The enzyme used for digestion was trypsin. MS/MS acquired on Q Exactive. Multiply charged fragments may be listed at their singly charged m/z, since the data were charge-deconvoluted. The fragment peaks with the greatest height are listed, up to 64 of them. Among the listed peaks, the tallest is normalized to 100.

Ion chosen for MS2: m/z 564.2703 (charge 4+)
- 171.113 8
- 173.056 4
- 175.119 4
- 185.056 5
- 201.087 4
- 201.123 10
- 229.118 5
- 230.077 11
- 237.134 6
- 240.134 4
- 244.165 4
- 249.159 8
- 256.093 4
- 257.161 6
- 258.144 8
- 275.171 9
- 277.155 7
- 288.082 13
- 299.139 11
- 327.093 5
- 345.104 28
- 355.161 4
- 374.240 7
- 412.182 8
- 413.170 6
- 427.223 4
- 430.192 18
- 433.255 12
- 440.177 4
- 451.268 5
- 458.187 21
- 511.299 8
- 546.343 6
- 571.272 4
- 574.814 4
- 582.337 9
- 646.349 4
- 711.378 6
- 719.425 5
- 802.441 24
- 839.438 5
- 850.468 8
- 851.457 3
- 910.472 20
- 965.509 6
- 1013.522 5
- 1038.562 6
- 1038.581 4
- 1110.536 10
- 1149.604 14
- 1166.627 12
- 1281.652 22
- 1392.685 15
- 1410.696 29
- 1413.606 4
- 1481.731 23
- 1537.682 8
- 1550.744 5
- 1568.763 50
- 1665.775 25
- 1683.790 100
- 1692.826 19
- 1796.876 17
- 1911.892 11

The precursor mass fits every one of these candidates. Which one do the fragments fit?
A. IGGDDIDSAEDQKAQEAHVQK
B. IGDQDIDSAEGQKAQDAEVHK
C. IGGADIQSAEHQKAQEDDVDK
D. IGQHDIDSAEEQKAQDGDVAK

A

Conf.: 0.99
Fragment matches: 171.113: b2+, 173.056: int GD, 201.087: int AE, 201.123: int DI-CO, 229.118: int DI, 230.077: int GGD, 237.134: int HV, 257.161: y2-H2O+, 258.144: y2-NH3+, 275.171: y2+, 288.082: int GDD, 345.104: int GGDD, 374.240: y3+, 430.192: a5+, 440.177: b5-H2O+, 458.187: b5+, 511.299: y4+, 571.272: b6+, 574.814: y10-H2O++, 582.337: y5+, 711.378: y6+, 839.438: y7+, 910.472: y8+, 1038.562: y9+, 1149.604: y10-NH3+, 1166.627: y10+, 1281.652: y11+, 1392.685: y12-H2O+, 1410.696: y12+, 1481.731: y13+, 1550.744: y14-H2O+, 1568.763: y14+, 1665.775: y15-H2O+, 1683.790: y15+, 1796.876: y16+, 1911.892: y17+